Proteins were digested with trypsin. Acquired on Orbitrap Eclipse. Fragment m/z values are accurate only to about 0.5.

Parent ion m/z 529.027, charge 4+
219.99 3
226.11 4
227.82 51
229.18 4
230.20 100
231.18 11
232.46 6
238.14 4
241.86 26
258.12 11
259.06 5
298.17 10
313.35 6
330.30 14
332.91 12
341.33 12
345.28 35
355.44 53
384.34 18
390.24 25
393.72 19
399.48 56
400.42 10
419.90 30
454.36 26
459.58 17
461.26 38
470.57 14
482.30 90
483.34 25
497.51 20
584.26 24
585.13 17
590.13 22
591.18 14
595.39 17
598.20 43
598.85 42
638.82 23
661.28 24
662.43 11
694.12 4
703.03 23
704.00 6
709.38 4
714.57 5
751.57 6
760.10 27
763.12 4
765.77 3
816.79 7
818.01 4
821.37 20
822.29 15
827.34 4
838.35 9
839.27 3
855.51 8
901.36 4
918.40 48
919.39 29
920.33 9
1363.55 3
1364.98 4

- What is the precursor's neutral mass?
  The expression (m/z − 1.00728) × 4 evaluates to 2112.079 Da.

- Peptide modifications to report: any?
  Yes, the following: a TMT 6/10/11-plex tag on the N-terminus, a TMT 6/10/11-plex tag on K6 and carbamidomethylation on C8.

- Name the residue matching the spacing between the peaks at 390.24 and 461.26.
  Observed difference: 71.02. Matching residue: alanine (A). Residue mass: 71.04.

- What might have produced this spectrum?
  [+229.1629]-DHLNEK[+229.1629]PC[+57.0215]AEAGSAR - 99%

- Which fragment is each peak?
  229.18 = y2-17, 241.86 = b2^2+, 298.17 = b3^2+, 345.28 = b1, 355.44 = b4^2+, 390.24 = y4, 419.90 = b5^2+, 454.36 = a2, 459.58 = y9^2+, 461.26 = y5, 482.30 = b2, 483.34 = b2 13C, 595.39 = b3, 598.20 = b6^2+, 638.82 = y10^2+, 661.28 = y7, 662.43 = y7 13C, 703.03 = y11^2+, 709.38 = b4, 760.10 = y12^2+, 821.37 = y8, 838.35 = b5, 839.27 = b5 13C, 901.36 = y9-17, 918.40 = y9, 919.39 = y9 13C

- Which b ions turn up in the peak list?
  b1, b2, b3, b4, b5 and b6.

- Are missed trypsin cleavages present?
  No site was missed.